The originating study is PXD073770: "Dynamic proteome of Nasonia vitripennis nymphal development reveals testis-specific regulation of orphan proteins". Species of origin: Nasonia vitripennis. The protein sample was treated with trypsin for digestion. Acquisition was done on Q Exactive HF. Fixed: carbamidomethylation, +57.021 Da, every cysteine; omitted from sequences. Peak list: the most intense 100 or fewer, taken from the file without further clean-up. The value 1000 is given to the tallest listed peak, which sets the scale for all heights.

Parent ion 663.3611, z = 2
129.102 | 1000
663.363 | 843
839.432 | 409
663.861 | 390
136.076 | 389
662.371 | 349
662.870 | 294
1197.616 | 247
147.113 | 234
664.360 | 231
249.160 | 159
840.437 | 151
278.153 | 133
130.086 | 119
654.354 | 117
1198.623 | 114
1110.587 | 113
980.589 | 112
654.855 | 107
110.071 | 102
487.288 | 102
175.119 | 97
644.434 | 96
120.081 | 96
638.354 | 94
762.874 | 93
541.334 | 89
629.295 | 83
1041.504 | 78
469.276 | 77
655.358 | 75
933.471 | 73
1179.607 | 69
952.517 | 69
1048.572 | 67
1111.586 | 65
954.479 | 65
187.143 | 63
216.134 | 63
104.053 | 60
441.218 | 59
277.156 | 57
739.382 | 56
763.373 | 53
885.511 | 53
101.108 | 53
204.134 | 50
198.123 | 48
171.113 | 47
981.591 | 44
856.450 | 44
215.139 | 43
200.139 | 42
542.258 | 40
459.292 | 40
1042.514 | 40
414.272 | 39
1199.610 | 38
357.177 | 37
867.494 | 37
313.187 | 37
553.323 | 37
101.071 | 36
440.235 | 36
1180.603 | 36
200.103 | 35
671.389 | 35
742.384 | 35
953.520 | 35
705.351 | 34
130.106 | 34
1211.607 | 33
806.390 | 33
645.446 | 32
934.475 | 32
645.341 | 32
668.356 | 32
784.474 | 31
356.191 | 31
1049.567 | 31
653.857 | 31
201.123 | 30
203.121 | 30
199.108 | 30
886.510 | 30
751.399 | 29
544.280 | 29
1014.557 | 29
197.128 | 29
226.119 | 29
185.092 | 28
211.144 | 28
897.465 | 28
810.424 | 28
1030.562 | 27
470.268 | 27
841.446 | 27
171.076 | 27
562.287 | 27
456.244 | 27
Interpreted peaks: y1 147.11; y2 278.15; y3 441.22; y4 542.26; y5 629.30; y6 742.38; y7 839.43; y8 952.52; y10 1110.59; y11 1197.62; b2 216.13; b5 487.29; b9 885.51; b10 1048.57; b11 1179.61; y1-H2O 129.10; y1-NH3 130.09; b2-H2O 198.12; b2-NH3 199.11; b4-H2O 356.19; b4-NH3 357.18; b5-H2O 469.28; b5-NH3 470.27; b9-H2O 867.49; b10-H2O 1030.56; a1 101.11; a5 459.29; parent-H2O++ 654.35; parent++ 663.36; internal TL-CO 187.14; internal TL-H2O 197.13; internal LS 201.12; internal LP 211.14; internal TL 215.14; imm. M 104.05; imm. Y 136.08; y1-H2O isotope 130.11; parent-H2O++ isotope 654.86; parent-H2O++ 2nd isotope 655.36; parent++ isotope 663.86; parent++ 2nd isotope 664.36; y7 isotope 840.44; y7 2nd isotope 841.45; b9 isotope 886.51; y8 isotope 953.52; b10 isotope 1049.57; y10 isotope 1111.59; b11 isotope 1180.60; y11 isotope 1198.62
Suggested sequence: KSGTLPLSTYMK - 0.99
Mods: none
Molecular formula: C59H100N14O18S
Theoretical neutral mass: 1324.7061 Da
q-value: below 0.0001
Source protein: Large ribosomal subunit protein eL21 (100115144, A0A7M7LK22)
Protein positions: 21-32
Probable co-eluting peptide: LYTSPSEGLSGSAADIQHR (3+, m/z 663.66): y1 175.12; b2 277.16; y3 440.24; y4 553.32; b5 562.29; y6 739.38; y7 810.42; y9 954.48; y10 1041.50; y12 1211.61